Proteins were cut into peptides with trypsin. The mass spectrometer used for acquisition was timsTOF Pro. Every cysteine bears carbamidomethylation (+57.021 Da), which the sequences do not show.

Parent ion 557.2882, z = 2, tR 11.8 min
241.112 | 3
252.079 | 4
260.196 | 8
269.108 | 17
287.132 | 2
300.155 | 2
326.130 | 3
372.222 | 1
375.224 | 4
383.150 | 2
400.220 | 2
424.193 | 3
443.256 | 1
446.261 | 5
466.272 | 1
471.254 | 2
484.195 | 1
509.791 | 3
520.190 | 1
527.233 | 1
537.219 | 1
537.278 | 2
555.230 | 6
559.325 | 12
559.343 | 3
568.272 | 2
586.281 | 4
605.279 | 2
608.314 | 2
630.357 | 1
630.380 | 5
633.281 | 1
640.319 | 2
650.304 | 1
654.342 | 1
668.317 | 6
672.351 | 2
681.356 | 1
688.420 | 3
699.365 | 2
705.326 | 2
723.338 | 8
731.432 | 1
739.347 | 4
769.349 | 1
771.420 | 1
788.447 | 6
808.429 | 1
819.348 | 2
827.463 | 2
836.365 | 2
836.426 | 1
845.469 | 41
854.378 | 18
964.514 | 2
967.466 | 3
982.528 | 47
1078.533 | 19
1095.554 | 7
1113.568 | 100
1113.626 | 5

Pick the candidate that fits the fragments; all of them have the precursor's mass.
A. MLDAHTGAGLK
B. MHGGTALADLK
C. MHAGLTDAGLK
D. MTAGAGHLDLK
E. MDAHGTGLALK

B = MHGGTALADLK.

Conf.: very high, 99%
Fragment assignments: 241.112 [a2]; 260.196 [y2]; 269.108 [b2]; 287.132 [int GGTA]; 300.155 [int LAD]; 326.130 [b3]; 375.224 [y3]; 383.150 [b4]; 446.261 [y4]; 484.195 [b5]; 537.219 [b6-H2O]; 555.230 [b6]; 559.343 [y5]; 630.380 [y6]; 640.319 [a7]; 650.304 [b7-H2O]; 668.317 [b7]; 731.432 [y7]; 739.347 [b8]; 771.420 [y8-NH3]; 788.447 [y8]; 827.463 [y9-H2O]; 836.365 [b9-H2O]; 845.469 [y9]; 854.378 [b9]; 964.514 [y10-H2O]; 967.466 [b10]; 982.528 [y10]; 1113.568 [prec]